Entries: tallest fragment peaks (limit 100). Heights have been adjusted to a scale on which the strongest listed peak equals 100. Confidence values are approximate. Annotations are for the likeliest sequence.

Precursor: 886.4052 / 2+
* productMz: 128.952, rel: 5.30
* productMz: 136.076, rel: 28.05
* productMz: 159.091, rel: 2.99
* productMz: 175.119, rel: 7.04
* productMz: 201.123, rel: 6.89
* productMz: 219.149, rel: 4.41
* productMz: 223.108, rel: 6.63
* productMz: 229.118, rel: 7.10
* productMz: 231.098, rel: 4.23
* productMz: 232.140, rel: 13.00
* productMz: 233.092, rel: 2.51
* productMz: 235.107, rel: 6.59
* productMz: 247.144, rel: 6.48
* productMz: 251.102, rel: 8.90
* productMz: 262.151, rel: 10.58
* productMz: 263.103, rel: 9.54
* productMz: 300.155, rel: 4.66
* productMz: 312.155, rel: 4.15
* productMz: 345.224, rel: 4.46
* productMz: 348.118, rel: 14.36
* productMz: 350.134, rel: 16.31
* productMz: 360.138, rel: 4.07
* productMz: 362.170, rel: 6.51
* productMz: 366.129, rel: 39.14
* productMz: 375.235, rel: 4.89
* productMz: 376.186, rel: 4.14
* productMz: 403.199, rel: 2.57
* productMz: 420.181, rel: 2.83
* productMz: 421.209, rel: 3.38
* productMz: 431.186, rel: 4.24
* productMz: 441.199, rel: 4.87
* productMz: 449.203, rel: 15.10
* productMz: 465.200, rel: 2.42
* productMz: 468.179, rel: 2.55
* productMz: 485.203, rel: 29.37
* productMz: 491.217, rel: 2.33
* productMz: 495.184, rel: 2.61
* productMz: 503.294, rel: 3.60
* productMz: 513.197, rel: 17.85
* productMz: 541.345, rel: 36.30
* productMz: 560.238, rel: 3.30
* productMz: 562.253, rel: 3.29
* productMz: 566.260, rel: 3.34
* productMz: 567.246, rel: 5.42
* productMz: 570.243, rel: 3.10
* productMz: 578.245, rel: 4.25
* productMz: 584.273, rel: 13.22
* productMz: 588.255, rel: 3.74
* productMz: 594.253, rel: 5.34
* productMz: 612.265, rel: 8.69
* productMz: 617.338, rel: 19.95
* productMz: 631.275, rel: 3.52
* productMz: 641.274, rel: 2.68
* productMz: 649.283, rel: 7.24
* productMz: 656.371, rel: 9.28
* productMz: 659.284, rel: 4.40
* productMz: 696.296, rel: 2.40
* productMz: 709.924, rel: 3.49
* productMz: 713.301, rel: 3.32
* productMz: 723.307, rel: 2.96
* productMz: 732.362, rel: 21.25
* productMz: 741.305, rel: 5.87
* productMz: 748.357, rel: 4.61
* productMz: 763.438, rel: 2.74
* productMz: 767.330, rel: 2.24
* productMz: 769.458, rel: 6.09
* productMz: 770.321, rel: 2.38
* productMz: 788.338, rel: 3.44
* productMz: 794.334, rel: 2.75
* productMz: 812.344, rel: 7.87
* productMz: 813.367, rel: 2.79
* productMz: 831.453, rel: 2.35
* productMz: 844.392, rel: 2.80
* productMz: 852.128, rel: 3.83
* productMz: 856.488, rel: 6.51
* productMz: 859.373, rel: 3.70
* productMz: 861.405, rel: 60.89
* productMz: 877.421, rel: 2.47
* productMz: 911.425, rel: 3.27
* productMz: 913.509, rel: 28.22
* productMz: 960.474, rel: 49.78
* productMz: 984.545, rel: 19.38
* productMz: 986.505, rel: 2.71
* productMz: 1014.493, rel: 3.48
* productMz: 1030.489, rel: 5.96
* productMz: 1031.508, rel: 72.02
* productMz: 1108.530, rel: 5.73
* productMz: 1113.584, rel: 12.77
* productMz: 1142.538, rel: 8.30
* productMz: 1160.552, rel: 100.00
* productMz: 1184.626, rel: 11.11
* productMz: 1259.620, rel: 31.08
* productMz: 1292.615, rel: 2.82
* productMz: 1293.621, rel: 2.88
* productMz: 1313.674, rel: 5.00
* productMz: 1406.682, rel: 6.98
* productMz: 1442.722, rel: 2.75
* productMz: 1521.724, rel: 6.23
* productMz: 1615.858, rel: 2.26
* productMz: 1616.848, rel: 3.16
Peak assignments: 136.076 (Y immonium), 175.119 (y1), 201.123 (int(IS)), 219.149 (int(FV-CO)), 223.108 (a2), 229.118 (int(VE)), 233.092 (b2-H2O), 235.107 (int(DF-CO)), 247.144 (int(FV)), 251.102 (b2), 262.151 (y2), 263.103 (int(DF)), 300.155 (int(VEA)), 348.118 (b3-H2O), 350.134 (int(SDF)), 362.170 (int(DFV)), 366.129 (b3), 375.235 (y3), 376.186 (int(FVE)), 449.203 (int(SDFV)), 485.203 (a4), 495.184 (b4-H2O), 503.294 (y4), 513.197 (b4), 584.273 (a5), 594.253 (b5-H2O), 612.265 (b5), 617.338 (y5), 732.362 (y6), 741.305 (b6), 794.334 (b7-H2O), 812.344 (b7), 861.405 (y7), 960.474 (y8), 1014.493 (y9-NH3), 1031.508 (y9), 1142.538 (y10-H2O), 1160.552 (y10), 1259.620 (y11), 1406.682 (y12), 1521.724 (y13)
First choice: YSDFVEAVEDNQISR
Posterior probability: 0.90
Monoisotopic mass: 1770.8061 Da

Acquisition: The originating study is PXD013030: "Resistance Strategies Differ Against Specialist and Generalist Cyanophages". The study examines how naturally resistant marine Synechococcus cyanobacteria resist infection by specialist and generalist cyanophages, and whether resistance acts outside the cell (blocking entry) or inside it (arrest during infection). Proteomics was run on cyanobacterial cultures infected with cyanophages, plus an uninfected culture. Sample details: organism: Synechococcus; treatment: cyanophage infection. Peptides were generated by digestion with trypsin. Instrument used: Q Exactive. Fragmentation used: HCD.